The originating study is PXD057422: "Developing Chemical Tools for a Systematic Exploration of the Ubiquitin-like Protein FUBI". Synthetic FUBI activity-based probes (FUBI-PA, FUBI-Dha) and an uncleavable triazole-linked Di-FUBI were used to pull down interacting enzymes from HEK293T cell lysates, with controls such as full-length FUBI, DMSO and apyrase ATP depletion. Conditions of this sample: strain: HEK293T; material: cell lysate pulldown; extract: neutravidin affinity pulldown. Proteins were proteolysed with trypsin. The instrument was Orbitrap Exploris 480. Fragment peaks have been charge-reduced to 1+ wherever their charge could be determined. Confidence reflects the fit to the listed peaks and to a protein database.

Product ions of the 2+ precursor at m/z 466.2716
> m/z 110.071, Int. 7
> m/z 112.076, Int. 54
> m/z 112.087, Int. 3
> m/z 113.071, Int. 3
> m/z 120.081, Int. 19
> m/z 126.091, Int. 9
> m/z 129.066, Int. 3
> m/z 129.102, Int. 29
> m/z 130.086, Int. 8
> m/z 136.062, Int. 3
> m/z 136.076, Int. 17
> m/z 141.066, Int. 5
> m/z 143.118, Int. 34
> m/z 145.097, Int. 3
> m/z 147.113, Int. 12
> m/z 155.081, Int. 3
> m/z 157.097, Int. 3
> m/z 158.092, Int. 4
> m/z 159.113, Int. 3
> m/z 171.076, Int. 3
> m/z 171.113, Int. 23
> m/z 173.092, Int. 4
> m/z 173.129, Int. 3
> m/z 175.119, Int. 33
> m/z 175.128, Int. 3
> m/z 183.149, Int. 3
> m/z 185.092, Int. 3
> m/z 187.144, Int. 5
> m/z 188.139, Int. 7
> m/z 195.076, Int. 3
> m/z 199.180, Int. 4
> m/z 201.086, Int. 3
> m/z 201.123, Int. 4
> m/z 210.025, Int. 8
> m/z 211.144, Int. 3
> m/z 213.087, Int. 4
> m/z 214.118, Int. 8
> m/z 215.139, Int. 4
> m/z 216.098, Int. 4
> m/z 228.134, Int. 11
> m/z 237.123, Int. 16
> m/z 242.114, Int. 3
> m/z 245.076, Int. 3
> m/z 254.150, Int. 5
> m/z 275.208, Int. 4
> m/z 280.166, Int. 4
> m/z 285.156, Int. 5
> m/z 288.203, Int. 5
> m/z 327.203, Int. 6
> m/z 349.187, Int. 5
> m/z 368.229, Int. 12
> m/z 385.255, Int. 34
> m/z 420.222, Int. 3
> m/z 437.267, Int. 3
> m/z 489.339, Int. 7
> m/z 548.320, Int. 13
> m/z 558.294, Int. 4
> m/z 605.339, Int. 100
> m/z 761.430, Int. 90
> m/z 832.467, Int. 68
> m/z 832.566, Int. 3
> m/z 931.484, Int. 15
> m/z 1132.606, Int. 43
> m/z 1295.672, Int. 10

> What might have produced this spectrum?
VAK(+27.99)GYPLR
Estimated confidence: 0.90
Next best: -

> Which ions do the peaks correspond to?
112.087 (immonium R-NH3); 136.076 (immonium Y); 143.118 (a2); 158.092 (y1-NH3); 171.113 (b2); 175.119 (y1); 183.149 (int(PL-CO)); 211.144 (int(PL)); 214.118 (int(K(+27.99)G)); 228.134 (int(AK(+27.99))); 285.156 (int(AK(+27.99)G)); 288.203 (y2); 327.203 (b3); 368.229 (y3-NH3); 385.255 (y3); 548.320 (y4); 605.339 (y5); 761.430 (y6); 832.467 (y7)